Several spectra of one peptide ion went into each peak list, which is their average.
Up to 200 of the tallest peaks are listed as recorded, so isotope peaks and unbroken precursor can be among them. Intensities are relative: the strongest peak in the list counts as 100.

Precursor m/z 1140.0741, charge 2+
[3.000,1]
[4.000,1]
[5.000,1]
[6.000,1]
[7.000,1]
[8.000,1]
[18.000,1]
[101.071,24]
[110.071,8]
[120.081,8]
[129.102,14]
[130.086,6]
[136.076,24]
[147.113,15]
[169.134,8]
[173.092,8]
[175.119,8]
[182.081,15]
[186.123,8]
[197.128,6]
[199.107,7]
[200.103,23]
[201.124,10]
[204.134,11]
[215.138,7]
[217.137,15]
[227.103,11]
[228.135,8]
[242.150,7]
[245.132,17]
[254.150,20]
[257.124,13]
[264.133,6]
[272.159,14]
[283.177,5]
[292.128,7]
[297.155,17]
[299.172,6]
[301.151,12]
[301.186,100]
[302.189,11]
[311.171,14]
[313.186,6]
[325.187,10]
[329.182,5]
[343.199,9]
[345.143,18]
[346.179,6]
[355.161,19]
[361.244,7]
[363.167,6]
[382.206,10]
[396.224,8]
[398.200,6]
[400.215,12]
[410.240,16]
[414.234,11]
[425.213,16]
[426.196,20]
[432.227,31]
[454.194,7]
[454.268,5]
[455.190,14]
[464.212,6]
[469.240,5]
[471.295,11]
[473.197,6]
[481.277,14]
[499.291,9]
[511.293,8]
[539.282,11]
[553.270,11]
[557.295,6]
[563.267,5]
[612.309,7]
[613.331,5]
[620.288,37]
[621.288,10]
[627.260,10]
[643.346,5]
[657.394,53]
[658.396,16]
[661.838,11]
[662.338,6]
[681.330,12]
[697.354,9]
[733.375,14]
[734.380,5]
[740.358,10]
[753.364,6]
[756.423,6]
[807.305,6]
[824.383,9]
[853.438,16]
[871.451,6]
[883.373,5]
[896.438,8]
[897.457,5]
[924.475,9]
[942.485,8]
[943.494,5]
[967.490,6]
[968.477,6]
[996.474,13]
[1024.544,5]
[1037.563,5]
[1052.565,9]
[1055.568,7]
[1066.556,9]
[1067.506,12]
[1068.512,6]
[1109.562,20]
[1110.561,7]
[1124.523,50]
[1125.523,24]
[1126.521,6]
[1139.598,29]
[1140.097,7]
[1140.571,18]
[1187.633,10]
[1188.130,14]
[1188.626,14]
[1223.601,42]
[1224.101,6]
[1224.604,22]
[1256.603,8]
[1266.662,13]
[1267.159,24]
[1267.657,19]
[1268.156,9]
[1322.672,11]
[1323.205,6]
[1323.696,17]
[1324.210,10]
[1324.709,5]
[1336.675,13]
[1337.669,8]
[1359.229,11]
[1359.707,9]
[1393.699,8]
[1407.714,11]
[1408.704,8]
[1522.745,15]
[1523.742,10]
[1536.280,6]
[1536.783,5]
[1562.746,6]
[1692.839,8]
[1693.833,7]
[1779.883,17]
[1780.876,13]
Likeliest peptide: ASLAGVSGLDALVGGN[Deamidated]YIGMMPGK
ID confidence: 99%
Next best: none
Modifications: deamidation on N16; Backbone bonds with an ion: 17 of 23; Order not fixed by the main ion series: A1-L3, S7-G8, V13-N16
Peak labels:
129.102  y1-H2O
130.086  y1-NH3
136.076  Imm-Y
147.113  y1
186.123  y2-H2O
204.134  y2
228.135  internal-AGV
242.150  internal-LAG
254.150  b3-H2O
272.159  b3
283.177  y3-H2O
301.151  internal-GVSG
301.186  y3
302.189  y3+i
325.187  b4-H2O
329.182  internal-SLAG
343.199  b4
382.206  b5-H2O
400.215  b5
432.227  y4
471.295  a6
481.277  b6-H2O
499.291  b6
563.267  y5
620.288  y6
621.288  y6+i
643.346  b8
733.375  y7
734.380  y7+i
753.364  y15-H2O²⁺
756.423  b9
853.438  b10-H2O
871.451  b10
896.438  y8
924.475  b11-H2O
942.485  b11
943.494  b11+i
1037.563  b12-H2O
1055.568  b12

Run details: This sample is of Escherichia coli origin. Ion dissociation was performed by HCD.